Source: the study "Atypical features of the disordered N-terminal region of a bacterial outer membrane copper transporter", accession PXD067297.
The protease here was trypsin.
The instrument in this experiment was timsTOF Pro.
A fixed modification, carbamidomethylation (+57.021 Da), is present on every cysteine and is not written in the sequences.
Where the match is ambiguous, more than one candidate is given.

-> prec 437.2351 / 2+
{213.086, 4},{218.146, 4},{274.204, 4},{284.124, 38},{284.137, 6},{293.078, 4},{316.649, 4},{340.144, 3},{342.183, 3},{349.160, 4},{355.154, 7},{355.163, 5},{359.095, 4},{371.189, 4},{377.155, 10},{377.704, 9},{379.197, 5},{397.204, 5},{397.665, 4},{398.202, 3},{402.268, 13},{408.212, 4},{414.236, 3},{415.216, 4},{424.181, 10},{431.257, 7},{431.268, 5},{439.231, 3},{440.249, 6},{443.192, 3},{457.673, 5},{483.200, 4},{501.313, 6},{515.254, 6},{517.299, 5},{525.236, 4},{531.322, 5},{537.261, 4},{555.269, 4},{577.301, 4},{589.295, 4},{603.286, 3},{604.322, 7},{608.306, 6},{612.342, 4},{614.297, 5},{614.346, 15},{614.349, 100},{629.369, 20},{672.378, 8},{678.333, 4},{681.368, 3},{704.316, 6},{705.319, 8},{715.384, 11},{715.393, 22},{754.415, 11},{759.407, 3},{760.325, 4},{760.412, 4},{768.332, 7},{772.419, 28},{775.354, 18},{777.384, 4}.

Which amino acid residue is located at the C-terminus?
Lysine, i.e. K.

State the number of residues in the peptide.
Peptide length = 9 residues.

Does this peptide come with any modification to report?
Modifications to report: none.

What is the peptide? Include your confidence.
#1 TGTPDAIAK: 99%

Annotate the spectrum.
  218.146 y2
  402.268 y4
  517.299 y5
  614.349 y6
  715.393 y7
  772.419 y8
  754.415 y8-H2O
  377.704 y8-H2O 2+
  525.236 b6-H2O
  284.124 int(PDA)
  371.189 int(DAIA)
  397.204 int(PDAI)

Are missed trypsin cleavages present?
None.